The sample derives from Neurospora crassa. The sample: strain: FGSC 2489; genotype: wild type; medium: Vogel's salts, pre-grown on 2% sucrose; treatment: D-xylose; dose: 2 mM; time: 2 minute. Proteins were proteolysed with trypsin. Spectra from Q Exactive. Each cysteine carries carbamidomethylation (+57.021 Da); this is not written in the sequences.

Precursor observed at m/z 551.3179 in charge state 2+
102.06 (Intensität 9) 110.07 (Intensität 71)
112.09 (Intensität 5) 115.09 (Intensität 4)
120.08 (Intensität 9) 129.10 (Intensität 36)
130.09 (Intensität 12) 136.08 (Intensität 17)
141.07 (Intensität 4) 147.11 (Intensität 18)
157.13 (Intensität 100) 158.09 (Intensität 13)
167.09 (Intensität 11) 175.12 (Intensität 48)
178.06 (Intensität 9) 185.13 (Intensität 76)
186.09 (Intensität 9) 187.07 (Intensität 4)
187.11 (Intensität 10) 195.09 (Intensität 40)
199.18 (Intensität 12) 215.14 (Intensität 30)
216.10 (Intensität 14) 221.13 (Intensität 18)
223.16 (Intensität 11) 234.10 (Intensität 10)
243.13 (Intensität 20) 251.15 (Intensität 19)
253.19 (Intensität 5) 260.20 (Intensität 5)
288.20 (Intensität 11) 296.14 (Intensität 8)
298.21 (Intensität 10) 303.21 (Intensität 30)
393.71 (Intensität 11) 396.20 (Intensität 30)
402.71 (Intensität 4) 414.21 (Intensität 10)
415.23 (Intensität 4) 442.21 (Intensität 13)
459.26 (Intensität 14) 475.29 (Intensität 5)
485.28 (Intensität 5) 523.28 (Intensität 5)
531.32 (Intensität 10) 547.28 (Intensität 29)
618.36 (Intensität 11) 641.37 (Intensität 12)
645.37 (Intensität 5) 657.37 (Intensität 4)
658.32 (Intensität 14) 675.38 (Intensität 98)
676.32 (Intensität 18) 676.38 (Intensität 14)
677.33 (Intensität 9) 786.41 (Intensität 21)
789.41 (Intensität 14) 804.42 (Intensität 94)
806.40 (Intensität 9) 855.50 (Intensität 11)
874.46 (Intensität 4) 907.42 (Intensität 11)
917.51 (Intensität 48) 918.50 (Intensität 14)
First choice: ALIEGSLDRK
Posterior probability: 99%
Chemical formula: C47H84N14O16; Error: +2.1 ppm; Intensity explained: 53%; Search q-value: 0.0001; Residues the ladder does not order: A1-L2, L7-D8
Labelled peaks:
* 147.11 = y1 +K
* 303.21 = y2 +R
* 531.32 = y4 +LD
* 618.36 = y5 +S
* 675.38 = y6 +G
* 804.42 = y7 +E
* 402.71 = y7 2+
* 917.51 = y8 +I
* 459.26 = y8 2+
* 185.13 = b2 +AL
* 298.21 = b3 +I
* 129.10 = y1-H2O
* 130.09 = y1-NH3
* 657.37 = y6-H2O
* 786.41 = y7-H2O
* 393.71 = y7-H2O 2+
* 157.13 = a2
* 187.07 = EG internal
* 215.14 = IE-CO internal
* 243.13 = IE internal
* 102.06 = Imm-E
* 112.09 = Imm-R-NH3